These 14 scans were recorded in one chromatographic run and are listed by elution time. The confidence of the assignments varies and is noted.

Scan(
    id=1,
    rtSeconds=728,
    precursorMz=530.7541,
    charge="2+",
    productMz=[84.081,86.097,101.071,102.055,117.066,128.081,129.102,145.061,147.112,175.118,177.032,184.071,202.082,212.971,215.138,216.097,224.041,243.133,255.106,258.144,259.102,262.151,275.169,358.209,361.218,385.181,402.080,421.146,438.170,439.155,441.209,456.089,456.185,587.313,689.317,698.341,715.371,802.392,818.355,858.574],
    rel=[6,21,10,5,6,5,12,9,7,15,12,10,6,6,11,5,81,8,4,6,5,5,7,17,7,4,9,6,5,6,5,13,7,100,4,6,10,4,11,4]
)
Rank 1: GSGGSQPEVSR (confident)
Error: -0.8 ppm; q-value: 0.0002; Termini: one end was not made by the enzyme
Fragment annotation:
immonium Q 101.071
immonium E 102.055
a2 117.066
b2 145.061
y1 175.118
b3-H2O 184.071
b3 202.082
b4 259.102
y2 262.151
y3 361.218
b6-H2O 456.185
y5 587.313
y6-NH3 698.341
y6 715.371

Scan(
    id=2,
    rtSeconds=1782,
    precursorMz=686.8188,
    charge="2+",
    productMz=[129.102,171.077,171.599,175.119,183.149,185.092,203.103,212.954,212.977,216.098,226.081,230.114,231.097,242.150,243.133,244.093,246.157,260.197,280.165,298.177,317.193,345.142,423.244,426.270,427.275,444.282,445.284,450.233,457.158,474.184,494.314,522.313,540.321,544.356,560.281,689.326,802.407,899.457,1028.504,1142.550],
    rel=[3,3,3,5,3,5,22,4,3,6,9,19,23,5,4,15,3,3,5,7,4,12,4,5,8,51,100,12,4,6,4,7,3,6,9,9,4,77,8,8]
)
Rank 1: SE(me)NEPIENEAAR (fairly confident)
Error: -2.6 ppm; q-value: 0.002
Fragment annotation:
y1 175.119
a2 203.103
internal-NE-CO 216.098
internal-NE-H2O 226.081
b2 231.097
internal-IE 243.133
internal-NE 244.093
y2 246.157
y3 317.193
b3 345.142
y8++ 450.233
b4-NH3 457.158
b4 474.184
y5 560.281
y6 689.326
y7 802.407
y8 899.457
y9 1028.504
y10 1142.550

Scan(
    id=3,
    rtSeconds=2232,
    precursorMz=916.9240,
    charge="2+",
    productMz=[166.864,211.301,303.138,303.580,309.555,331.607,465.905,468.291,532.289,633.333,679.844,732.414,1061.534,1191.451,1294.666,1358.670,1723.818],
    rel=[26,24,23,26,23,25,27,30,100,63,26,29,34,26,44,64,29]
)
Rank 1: SSGNEPAENNTVTPM(ox)LR (fairly confident)
Error: -2.0 ppm; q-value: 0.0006; Termini: one end was not made by the enzyme
Fragment annotation:
y4-CH4SO 468.291
y4 532.289
y5 633.333
y12++ 679.844
y6 732.414
y9 1061.534
y12-CH4SO 1294.666
y12 1358.670

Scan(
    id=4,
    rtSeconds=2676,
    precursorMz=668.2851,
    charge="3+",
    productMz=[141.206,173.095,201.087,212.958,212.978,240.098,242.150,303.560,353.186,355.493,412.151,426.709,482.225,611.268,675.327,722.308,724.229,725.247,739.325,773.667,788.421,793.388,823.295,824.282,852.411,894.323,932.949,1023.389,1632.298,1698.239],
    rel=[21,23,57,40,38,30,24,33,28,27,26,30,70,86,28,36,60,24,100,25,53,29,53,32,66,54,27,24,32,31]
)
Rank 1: DMGM(diox)QEVAEQLQETM(ox)SK (tentative); else DM(diox)GMQEVAEQLQETM(ox)SK (tentative)
Fragment annotation under the best match:
internal-AE 201.087
internal-QL 242.150
y7++ 426.709
y4 482.225
y5 611.268
y6-CH4SO 675.327
y6-NH3 722.308
b6 724.229
y6 739.325
b7 823.295
y7 852.411
b8 894.323
b9 1023.389

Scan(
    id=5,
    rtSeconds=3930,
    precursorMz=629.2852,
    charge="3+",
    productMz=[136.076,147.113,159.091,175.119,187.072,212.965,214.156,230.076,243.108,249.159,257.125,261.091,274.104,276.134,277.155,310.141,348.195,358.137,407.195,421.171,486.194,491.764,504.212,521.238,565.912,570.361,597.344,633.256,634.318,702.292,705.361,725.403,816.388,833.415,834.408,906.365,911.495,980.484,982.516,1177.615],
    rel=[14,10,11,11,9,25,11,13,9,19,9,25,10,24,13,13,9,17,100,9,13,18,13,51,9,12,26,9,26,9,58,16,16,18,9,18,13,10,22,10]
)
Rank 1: DGGQQFSGEFQALNPM(diox)K (fairly confident)
Error: +1.3 ppm; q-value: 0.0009
Fragment annotation:
y1 147.113
internal-GE 187.072
b3 230.076
internal-GGQ 243.108
internal-QQ 257.125
internal-PM(diox) 261.091
internal-SGE 274.104
internal-QF 276.134
y2 310.141
b4 358.137
y3 407.195
internal-FSGE 421.171
b5 486.194
y4-NH3 504.212
y4 521.238
b6 633.256
y5 634.318
b7-H2O 702.292
y6 705.361
y7-NH3 816.388
y7 833.415
b9 906.365
y8 980.484

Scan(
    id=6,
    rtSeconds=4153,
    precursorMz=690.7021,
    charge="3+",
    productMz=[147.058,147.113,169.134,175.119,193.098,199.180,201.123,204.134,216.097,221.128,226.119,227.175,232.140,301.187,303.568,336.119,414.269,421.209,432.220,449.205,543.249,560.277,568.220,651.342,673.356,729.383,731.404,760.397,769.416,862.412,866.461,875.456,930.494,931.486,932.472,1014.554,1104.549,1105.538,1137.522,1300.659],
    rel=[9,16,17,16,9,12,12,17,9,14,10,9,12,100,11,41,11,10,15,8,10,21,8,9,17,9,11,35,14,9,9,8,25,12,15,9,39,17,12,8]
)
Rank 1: GVSVLQGQPVC(pam)GLSLQAEGR at M+1 (confident)
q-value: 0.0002
Fragment annotation:
y1 175.119
b3-H2O 226.119
y2 232.140
y4 432.220
y5-NH3 543.249
y5 560.277
y6 673.356
y7 760.397
b8 769.416
b9 866.461
y9 930.494
y10 1104.549
y12 1300.659

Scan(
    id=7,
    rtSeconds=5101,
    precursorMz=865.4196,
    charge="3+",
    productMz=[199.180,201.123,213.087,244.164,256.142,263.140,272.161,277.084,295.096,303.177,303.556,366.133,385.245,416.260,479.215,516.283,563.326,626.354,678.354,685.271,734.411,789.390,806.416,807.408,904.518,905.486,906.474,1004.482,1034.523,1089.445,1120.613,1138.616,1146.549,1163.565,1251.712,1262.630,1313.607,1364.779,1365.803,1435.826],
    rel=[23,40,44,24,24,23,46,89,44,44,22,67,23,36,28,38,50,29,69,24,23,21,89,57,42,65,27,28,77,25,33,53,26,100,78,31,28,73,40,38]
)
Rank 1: TGILMLNM(ox)GGPETVEEVQDFLQR at M+1 (leaning); else TGILMLN(deam)M(ox)GGPETVEEVQDFLQR (doubtful)
Fragment annotation under the best match:
internal-TV 201.123
a3 244.164
b3 272.161
y2 303.177
b4 385.245
y3 416.260
b5 516.283
y4 563.326
y5 678.354
y6-NH3 789.390
y6 806.416
y7 905.486
b10 1004.482
y8 1034.523
y9-NH3 1146.549
y9 1163.565
y10 1262.630
b13-H2O 1313.607

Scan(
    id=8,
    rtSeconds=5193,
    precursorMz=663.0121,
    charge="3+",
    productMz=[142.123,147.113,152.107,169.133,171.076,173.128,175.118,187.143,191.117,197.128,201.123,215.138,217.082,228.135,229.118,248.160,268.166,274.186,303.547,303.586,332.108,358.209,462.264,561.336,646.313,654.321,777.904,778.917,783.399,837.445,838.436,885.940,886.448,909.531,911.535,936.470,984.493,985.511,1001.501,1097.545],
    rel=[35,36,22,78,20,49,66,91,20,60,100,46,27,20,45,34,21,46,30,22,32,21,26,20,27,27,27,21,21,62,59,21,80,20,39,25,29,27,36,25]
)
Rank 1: LTSEDLSDNVFKFLQTK at M+2 (fairly confident)
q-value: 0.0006
Fragment annotation:
y1 147.113
a2 187.143
b2-H2O 197.128
b2 215.138
y2 248.160
internal-SED 332.108
y3-H2O 358.209
y13++ 777.904
y15++ 885.940
y15++ iso1 886.448
y7 911.535
y16++ 936.470

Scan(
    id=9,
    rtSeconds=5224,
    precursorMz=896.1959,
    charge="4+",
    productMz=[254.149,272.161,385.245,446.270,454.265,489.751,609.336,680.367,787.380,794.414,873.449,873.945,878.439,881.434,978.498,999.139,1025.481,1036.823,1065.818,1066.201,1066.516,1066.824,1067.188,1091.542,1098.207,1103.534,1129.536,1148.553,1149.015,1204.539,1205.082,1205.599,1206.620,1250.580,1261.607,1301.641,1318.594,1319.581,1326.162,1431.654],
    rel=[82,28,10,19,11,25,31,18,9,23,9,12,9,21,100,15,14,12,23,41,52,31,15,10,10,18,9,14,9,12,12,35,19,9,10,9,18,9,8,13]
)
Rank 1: GTLLSLSEQELLDCDKTDKACLGGLPSNAYSAIR (fairly confident)
Error: -5.8 ppm; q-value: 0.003
Fragment annotation:
b3-H2O 254.149
b3 272.161
b4 385.245
y4 446.270
b5-H2O 454.265
y9++ 489.751
y5 609.336
y6 680.367
y7 794.414
b16++ 873.449
b16++ iso1 873.945
y8 881.434
y9 978.498
y30+++ 1066.516

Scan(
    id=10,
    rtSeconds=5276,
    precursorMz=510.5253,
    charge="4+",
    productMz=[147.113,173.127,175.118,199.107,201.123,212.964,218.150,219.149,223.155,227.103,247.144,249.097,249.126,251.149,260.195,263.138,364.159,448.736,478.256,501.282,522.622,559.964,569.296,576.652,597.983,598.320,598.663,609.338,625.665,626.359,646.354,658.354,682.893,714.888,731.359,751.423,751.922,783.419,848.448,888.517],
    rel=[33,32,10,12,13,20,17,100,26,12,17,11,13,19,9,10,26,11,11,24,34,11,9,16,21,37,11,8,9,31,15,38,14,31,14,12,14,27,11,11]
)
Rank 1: VFPEHIGEDVLRPAM(ox)LAK at M+1 (fairly confident)
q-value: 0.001
Fragment annotation:
y1 147.113
internal-PE-CO 199.107
y2-NH3 201.123
y2 218.150
a2 219.149
internal-HI-CO 223.155
internal-PE 227.103
b2 247.144
internal-HI 251.149
internal-PEH 364.159
y16++++ 448.736
y14+++ 522.622
y16+++ 597.983
y16+++ iso1 598.320
y12-CH4SO++ 626.359
y6 646.354
y12++ 658.354
y13-CH4SO++ 682.893
y13++ 714.888
y14-CH4SO++ 751.423
y14-CH4SO++ iso1 751.922
y14++ 783.419

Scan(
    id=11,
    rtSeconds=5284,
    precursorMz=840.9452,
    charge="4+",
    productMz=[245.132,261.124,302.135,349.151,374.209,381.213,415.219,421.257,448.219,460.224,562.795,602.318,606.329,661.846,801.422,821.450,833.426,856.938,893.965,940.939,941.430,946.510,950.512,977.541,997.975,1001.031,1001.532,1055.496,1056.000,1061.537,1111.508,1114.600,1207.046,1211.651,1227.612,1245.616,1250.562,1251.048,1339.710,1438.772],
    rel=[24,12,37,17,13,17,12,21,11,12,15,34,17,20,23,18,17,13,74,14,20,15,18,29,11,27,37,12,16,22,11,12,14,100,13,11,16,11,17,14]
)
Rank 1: MLSQPYLLDPSITLGQYVQPHGVSVVDFVR at M+2 (confident)
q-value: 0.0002
Fragment annotation:
b2 245.132
internal-PY 261.124
internal-GQY 349.151
internal-PYL 374.209
y3 421.257
internal-GQYV 448.219
b4 460.224
internal-PYLLD 602.318
y11++ 606.329
y12-NH3++ 661.846
y14++ 801.422
y7 821.450
b7 833.426
y15-NH3++ 856.938
y16++ 893.965
b8 946.510
y17++ 950.512
y9 977.541
y18++ 1001.031
y18++ iso1 1001.532
b9 1061.537
y10 1114.600
y11 1211.651
b11-H2O 1227.612
b11 1245.616
y12 1339.710
y13 1438.772

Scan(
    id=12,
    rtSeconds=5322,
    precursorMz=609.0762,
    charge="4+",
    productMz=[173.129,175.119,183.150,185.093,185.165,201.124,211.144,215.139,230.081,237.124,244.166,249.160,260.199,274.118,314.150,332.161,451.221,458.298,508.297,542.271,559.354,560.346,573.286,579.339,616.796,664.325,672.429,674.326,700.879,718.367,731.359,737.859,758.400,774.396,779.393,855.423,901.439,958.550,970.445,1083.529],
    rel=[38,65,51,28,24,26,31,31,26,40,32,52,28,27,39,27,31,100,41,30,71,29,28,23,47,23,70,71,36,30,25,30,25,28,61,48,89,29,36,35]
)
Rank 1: C(pam)IHLHPEPFSIEN(deam)GLLTPTLK at M+2 (leaning); else C(pam)IHLHPEPFSIENGLLTPTLK at M+3 (doubtful)
Fragment annotation under the best match:
y2 260.199
internal-PFS-H2O 314.150
internal-PFS 332.161
b7++ 451.221
y4 458.298
y5 559.354
b9++ 573.286
b10++ 616.796
b11-H2O++ 664.325
y6 672.429
b12++ 737.859
b7 901.439

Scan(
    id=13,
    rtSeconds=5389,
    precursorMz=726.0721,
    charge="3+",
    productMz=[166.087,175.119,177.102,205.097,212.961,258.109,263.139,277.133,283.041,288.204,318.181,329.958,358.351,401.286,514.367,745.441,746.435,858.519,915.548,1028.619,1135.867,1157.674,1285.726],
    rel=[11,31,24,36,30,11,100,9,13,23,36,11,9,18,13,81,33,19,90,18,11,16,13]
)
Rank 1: GFLFGPSLAQELGLGC(pam)ILIR at M+1 (confident)
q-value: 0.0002
Fragment annotation:
y1 175.119
a2 177.102
b2 205.097
internal-QE 258.109
y2 288.204
b3 318.181
y3 401.286
y4 514.367
y6 745.441
y7 858.519
y8 915.548
y9 1028.619
y10 1157.674
y11 1285.726

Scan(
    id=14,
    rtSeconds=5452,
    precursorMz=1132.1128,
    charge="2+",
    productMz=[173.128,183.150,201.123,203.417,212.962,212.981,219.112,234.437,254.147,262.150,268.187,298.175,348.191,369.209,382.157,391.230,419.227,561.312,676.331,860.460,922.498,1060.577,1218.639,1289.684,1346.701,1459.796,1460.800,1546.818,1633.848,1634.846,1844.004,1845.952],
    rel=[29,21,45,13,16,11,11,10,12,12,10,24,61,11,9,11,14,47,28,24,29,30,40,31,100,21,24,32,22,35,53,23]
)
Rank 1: TVFAPLSSLGASASLALDWLSR at M+1 (confident)
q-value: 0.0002
Fragment annotation:
a2 173.128
b2 201.123
internal-FA 219.112
y2 262.150
internal-PLS 298.175
b3 348.191
a4 391.230
b4 419.227
y4 561.312
y5 676.331
y7 860.460
y18++ 922.498
y9 1060.577
y11 1218.639
b14 1289.684
y13 1346.701
y14 1459.796
y14 iso1 1460.800
y15 1546.818
y16 1633.848
y16 iso1 1634.846
y18 1844.004

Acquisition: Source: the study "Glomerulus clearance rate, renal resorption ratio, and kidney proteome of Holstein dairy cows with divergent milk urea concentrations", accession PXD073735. Taxon: Bos taurus. The sample: strain: German Holstein; material: kidney cortex and medulla; medium: total mixed ration, 15% crude protein. Enzyme used for proteolysis: trypsin. MS instrument: Q Exactive HF.